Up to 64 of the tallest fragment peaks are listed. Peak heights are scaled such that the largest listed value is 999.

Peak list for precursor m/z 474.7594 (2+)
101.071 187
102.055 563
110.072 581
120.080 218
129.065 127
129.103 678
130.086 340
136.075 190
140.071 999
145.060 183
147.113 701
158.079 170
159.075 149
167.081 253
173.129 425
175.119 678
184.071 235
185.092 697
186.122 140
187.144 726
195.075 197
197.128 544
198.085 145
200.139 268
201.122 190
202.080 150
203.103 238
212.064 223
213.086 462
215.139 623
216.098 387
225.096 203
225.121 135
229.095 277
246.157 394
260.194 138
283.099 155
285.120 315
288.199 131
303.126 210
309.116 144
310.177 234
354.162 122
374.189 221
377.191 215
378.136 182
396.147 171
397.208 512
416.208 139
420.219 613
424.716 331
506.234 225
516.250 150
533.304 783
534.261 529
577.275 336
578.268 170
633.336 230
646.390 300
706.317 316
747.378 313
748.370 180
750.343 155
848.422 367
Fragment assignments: 145.060 b2, 175.119 y1, 184.071 b3-H2O, 202.080 b3, 285.120 b4-H2O, 303.126 b4, 416.208 b5, 420.219 y4, 533.304 y5, 646.390 y6
Hits:
- SGGTILGTSR (99%)
Monoisotopic mass: 947.5036 Da | Precursor mass error: +0.7 ppm | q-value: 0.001 | Residues the ladder does not order: S1-G2, G7-S9
Likely co-fragmented peptide: ETNNLTNVHSYK [z=3] - 147.113 y1, 310.177 y2, 397.208 y3, 534.261 y4, 633.336 y5, 747.378 y6, 848.422 y7

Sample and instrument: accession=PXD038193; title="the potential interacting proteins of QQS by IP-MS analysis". The material is from Arabidopsis thaliana. Recorded for this sample: material: anthers; time: flower stage 12-15; genotype: QQS overexpression (35S:QQS-Flag); extract: anti-FLAG immunoprecipitation. Cleaved with trypsin. Fragmentation was carried out by HCD, with LTQ as the instrument.